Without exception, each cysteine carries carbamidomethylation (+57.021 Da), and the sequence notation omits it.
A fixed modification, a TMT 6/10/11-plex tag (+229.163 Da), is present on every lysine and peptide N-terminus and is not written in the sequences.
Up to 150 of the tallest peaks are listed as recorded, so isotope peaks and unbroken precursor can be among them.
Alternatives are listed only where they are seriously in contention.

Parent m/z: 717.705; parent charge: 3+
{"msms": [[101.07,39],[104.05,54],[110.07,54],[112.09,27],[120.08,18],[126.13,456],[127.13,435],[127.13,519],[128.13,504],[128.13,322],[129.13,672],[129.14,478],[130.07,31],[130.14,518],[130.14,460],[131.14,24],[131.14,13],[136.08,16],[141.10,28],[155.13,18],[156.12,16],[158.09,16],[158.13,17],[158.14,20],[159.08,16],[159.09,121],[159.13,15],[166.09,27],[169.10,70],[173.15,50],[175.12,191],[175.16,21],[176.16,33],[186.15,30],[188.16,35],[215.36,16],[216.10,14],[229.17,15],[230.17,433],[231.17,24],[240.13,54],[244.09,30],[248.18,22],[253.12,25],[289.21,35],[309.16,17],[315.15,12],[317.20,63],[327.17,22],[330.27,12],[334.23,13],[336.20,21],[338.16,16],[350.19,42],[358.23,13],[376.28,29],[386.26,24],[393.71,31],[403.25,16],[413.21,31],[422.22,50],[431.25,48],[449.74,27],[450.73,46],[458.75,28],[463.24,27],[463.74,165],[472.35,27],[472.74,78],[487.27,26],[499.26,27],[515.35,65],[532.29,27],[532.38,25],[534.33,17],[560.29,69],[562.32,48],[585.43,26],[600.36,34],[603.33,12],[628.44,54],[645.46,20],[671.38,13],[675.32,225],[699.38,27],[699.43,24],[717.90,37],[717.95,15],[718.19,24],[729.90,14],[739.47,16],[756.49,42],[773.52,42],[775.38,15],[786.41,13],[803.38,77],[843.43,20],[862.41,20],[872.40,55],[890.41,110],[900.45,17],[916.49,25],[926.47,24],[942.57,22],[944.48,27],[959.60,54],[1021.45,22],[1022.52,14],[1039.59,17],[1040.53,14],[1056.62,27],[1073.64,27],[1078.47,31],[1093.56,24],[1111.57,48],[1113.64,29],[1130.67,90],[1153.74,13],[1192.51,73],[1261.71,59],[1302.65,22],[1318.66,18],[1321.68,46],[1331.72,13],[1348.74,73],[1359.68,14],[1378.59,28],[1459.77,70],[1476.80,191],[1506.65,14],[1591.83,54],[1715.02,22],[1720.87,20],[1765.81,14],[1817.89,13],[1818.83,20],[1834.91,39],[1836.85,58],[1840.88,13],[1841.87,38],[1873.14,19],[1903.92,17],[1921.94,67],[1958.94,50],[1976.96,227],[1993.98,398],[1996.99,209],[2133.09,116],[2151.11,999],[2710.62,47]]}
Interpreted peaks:
175.12	y1
532.38	y2
645.46	y3
773.52	y4
959.60	y5
1073.64	y6
1130.67	y7
1261.71	y8
1348.74	y9
1476.80	y10
1591.83	y11
1720.87	y12
1834.91	y13
317.20	b1
431.25	b2
560.29	b3
675.32	b4
803.38	b5
890.41	b6
1021.45	b7
1078.47	b8
1192.51	b9
1378.59	b10
1506.65	b11
158.09	y1-NH3
515.35	y2-NH3
628.44	y3-NH3
756.49	y4-NH3
942.57	y5-NH3
1056.62	y6-NH3
1113.64	y7-NH3
1331.72	y9-NH3
1459.77	y10-NH3
729.90	y10-H2O^2
1817.89	y13-NH3
872.40	b6-H2O
289.21	a1
403.25	a2
532.29	a3
775.38	a5
862.41	a6
2151.11	p
101.07	Imm-Q
104.05	Imm-M
112.09	Imm-R-NH3
159.09	Imm-W
230.17	cleaved tag
126.13	tag reporter
127.13	tag reporter
127.13	tag reporter
128.13	tag reporter
128.13	tag reporter
129.13	tag reporter
129.14	tag reporter
130.14	tag reporter
130.14	tag reporter
131.14	tag reporter
131.14	tag reporter
231.17	cleaved tag iso1
Call: SNEDQSMGNWQIKR
Match probability: 99%
Molecular formula: C85[13C]8H149N25[15N]2O29S
Monoisotopic mass: 2150.0944 Da
Matched intensity: 71%
Cleavages seen: 13 of 13
Measured neutral mass: 2150.093 Da

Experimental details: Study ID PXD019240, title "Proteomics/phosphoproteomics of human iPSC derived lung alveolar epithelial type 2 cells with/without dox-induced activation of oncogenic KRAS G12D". The biological material was derived from Homo sapiens. Sample conditions: strain: iPSC line with NKX2-1 GFP and SFTPC tdTomato reporters; material: iPSC-derived alveolar epithelial type 2 cells; genotype: doxycycline-inducible KRAS G12D in AAVS1; extract: whole proteome; tmt mix: doxycycline vs vehicle. Peptides were produced with trypsin as the protease. The mass spectrometer used for acquisition was Q Exactive HF-X. The software merged each recognised isotope cluster into one peak at charge 1.